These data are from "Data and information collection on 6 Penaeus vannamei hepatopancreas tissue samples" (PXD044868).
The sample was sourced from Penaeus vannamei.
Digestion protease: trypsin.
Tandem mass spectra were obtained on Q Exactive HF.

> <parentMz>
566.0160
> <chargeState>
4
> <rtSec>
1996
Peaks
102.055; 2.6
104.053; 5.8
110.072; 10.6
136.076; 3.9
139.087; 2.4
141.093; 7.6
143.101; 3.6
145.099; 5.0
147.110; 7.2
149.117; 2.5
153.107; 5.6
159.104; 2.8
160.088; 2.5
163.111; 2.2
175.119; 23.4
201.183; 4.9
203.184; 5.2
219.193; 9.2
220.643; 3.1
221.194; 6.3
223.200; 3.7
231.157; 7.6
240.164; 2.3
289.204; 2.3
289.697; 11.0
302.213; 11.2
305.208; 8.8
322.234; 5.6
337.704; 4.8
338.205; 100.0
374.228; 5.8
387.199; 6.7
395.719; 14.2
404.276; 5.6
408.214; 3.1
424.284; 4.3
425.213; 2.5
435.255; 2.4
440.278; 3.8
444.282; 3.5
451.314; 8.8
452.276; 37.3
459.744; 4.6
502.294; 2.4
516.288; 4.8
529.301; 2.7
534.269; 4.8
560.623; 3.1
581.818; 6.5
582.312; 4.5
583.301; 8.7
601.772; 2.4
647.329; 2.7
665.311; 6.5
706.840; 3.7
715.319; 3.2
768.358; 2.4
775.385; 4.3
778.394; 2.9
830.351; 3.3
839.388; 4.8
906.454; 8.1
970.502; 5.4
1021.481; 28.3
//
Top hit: (itraq8)-YDMSNIADAHAEVDYSR [probable]
Elemental formula: C89[13C]7H145N26[15N]O34S | Theoretical neutral mass: 2260.0373 Da | Error: -1.1 ppm | Share of listed intensity explained: 15% | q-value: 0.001 | From protein: Beta-1,3-glucan binding protein (C7M84_011250, A0A423T1V1) | Residues: 1306-1322 | Species: Penaeus vannamei | Residues whose order the peaks leave open: Y1-D2, M3-H10, E12-D14, Y15-S16
Fragment annotation: 175.119 y1+, 425.213 y3+, 768.358 y6+, 839.388 y7+, 583.301 b2+, 665.311 y12-NH3++, 440.278 a1+, 102.055 E immonium, 104.053 M immonium, 110.072 H immonium, 136.076 Y immonium
Further peaks fit a co-eluting peptide: (itraq8)-RVNDQLMMVER/3 at m/z 565.64, with 534.269 y4+, 778.394 y6+, 906.454 y7+, 1021.481 y8+